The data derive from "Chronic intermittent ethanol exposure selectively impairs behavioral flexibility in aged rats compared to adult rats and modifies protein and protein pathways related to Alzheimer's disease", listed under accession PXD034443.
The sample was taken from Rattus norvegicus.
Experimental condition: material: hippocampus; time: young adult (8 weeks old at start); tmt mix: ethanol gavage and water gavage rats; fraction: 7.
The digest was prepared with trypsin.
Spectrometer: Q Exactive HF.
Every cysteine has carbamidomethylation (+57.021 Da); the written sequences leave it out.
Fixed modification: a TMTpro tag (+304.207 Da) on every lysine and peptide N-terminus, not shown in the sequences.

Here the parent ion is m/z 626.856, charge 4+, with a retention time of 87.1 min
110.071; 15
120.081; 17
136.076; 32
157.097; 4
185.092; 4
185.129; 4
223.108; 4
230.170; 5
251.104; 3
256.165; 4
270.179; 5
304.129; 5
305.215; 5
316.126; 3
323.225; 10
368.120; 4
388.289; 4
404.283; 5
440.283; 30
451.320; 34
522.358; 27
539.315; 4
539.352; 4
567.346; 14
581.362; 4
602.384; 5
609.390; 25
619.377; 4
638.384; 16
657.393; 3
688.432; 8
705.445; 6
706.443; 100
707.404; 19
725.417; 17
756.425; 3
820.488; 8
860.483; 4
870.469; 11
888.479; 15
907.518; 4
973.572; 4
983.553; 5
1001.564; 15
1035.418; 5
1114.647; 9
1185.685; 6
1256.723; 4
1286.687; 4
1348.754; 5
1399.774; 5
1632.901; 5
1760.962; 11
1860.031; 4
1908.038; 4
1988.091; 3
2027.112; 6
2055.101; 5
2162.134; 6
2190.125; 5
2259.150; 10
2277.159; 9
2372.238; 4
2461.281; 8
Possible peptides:
1. YVASYLLAALGGNSNPSAK, probability 0.99
Mods: only the fixed ones
Chemical formula: C101[13C]14H184N24[15N]4O33
Theoretical neutral mass: 2503.3932 Da
Residues the ladder does not order: Y1-V2, L10-N13
Marked peaks: y4 706.443, y1 451.320, imm Y 136.076, a1 440.283, y2 522.358, y3 609.390, b4-H2O 707.404, b4 725.417, b3 638.384, b5 888.479, b6 1001.564, b2 567.346, b5-H2O 870.469, b7 1114.647, y5 820.488, y4-H2O 688.432, b8 1185.685, cleaved tag 305.215, b6-H2O 983.553, int SY-CO 223.108, a5 860.483, a6 973.572, int LA 185.129, y6 907.518, a2 539.352, b9 1256.723, int LAA 256.165, int PS 185.092, int PS-CO 157.097, int NSN 316.126, int SY 251.104